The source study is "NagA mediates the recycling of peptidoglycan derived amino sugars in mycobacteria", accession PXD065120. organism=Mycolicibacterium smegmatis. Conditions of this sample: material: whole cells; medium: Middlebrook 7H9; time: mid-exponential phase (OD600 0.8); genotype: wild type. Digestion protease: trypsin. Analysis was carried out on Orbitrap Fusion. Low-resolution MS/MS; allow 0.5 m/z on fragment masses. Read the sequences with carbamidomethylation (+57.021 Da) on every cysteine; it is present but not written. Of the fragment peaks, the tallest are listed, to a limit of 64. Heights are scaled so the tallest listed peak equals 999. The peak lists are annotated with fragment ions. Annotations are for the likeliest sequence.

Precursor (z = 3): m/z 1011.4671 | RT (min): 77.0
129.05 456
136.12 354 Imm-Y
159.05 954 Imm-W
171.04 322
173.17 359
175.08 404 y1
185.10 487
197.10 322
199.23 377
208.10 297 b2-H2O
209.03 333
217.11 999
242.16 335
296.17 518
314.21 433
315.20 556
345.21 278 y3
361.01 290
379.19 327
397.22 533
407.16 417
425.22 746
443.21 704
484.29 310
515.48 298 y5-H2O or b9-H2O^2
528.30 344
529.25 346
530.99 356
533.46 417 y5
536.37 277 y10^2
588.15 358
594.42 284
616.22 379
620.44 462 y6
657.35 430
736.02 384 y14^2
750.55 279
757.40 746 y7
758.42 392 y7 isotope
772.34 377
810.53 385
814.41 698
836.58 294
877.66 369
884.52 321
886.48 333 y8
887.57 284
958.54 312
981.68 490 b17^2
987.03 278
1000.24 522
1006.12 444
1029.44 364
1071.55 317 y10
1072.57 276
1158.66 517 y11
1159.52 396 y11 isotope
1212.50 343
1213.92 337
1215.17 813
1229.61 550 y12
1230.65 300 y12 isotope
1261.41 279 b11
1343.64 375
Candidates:
- QPSEYPTDEITDWQLASNAEHSSTGLR (0.90)
Mods: none | Chemical formula: C129H194N36O49 | Calculated monoisotopic mass: 3031.3795 Da | Error: -0.0 ppm | Cleavages seen: 11 of 26 | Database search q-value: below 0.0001 | Protein match: ECF RNA polymerase sigma factor SigH (sigH, A0QTP2) | Residues: 97-123 | Taxon: Mycolicibacterium smegmatis | Precursor neutral mass: 3031.379 Da